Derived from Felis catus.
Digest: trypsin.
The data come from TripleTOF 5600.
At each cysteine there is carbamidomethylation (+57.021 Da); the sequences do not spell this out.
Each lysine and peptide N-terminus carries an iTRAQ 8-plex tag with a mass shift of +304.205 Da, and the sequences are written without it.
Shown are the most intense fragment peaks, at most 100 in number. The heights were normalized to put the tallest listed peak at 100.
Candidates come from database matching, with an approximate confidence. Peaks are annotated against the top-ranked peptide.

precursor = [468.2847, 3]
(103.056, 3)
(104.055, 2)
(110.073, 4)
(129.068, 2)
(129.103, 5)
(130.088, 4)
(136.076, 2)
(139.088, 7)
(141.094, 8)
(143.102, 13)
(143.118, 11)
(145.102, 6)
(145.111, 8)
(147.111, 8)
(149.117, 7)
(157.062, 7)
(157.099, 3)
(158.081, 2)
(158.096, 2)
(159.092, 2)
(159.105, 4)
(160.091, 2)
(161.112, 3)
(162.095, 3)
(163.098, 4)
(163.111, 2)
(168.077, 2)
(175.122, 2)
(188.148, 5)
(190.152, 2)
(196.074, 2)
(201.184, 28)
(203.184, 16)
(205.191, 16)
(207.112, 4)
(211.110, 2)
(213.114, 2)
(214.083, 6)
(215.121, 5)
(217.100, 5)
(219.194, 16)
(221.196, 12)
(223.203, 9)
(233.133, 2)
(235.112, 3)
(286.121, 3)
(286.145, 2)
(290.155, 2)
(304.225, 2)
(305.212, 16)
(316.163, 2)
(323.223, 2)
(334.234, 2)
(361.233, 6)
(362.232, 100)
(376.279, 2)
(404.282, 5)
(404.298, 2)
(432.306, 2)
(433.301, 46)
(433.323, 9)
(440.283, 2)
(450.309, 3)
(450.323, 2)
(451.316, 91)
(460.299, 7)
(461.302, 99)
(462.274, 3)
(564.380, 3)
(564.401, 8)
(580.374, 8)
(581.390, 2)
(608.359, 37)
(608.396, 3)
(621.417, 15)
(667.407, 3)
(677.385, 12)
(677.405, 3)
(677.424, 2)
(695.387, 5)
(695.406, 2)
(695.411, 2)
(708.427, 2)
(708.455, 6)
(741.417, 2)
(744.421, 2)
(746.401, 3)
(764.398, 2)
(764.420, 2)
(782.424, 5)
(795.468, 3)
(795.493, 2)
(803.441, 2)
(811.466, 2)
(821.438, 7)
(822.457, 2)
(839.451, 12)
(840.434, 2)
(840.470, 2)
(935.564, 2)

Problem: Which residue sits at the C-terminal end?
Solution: That is lysine (K).

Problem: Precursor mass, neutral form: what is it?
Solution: Mass (neutral) 1401.832 Da, computed as (m/z − 1.00728) × 3.

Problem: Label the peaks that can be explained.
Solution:
intact tag	305.212
a1	334.234
b1	362.232
a2	433.301
y1	451.316
b2	461.302
prec-H2O(3+)	462.274
y2	564.401
a3	580.374
b3	608.359
y3	621.417
a4	667.407
b4-H2O	677.385
b4	695.406
y4	708.455
b5-H2O	764.420
b5	782.424
y5	795.493
b6-H2O	821.438
b6	839.451

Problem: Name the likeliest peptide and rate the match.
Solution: GVFSSGLK
Reliability: 0.99
Lower-ranked matches: none

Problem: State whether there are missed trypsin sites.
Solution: None were missed.

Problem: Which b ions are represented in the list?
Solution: b1, b2, b3, b4, b5 and b6.

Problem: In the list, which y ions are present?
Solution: y1, y2, y3, y4 and y5.